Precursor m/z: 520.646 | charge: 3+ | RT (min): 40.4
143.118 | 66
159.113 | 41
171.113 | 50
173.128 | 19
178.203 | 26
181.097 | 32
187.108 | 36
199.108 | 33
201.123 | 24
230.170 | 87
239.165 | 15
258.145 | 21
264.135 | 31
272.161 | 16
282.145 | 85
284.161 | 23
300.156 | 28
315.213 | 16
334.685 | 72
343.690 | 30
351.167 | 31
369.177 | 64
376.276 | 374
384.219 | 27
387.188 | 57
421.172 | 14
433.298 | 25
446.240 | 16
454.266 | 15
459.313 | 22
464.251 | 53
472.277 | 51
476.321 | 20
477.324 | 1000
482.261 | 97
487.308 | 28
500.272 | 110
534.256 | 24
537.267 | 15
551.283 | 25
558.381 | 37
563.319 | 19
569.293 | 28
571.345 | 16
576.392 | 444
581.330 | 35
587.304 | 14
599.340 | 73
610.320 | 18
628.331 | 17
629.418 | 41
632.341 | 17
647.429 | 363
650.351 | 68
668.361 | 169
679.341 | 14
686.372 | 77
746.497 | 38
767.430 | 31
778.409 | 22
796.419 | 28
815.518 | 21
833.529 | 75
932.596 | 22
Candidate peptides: {"GAPTTSLVSVAVTK[+229.1629]": "99%"}
Modifications: a TMT 6/10/11-plex tag on K14 | Molecular formula: C66[13C]4H123N16[15N]O22 | Theoretical neutral mass: 1558.9133 Da | Precursor neutral mass: 1558.916 Da
Labelled peaks: 143.118 -> internal VA-CO, 159.113 -> internal VS-CO, 171.113 -> internal VA, 173.128 -> internal SL-CO, 181.097 -> internal PT-H2O, 187.108 -> internal VS, 199.108 -> internal PT, 201.123 -> internal SL, 230.170 -> intact tag, 239.165 -> y2++, 258.145 -> internal SVA, 272.161 -> internal AVT, 282.145 -> internal PTT-H2O, 300.156 -> internal PTT, 315.213 -> y4-H2O++, 376.276 -> y1, 387.188 -> internal PTTS, 459.313 -> y2-H2O, 477.324 -> y2, 500.272 -> internal PTTSL, 558.381 -> y3-H2O, 576.392 -> y3, 599.340 -> internal PTTSLV, 610.320 -> b7-H2O, 628.331 -> b7, 629.418 -> y4-H2O, 647.429 -> y4, 746.497 -> y5, 796.419 -> b9-H2O, 815.518 -> y6-H2O, 833.529 -> y6, 932.596 -> y7

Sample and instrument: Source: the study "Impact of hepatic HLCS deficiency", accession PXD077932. Taxon: Mus musculus. Protease used: trypsin. Instrument: Orbitrap Fusion Lumos (fragmentation by HCD).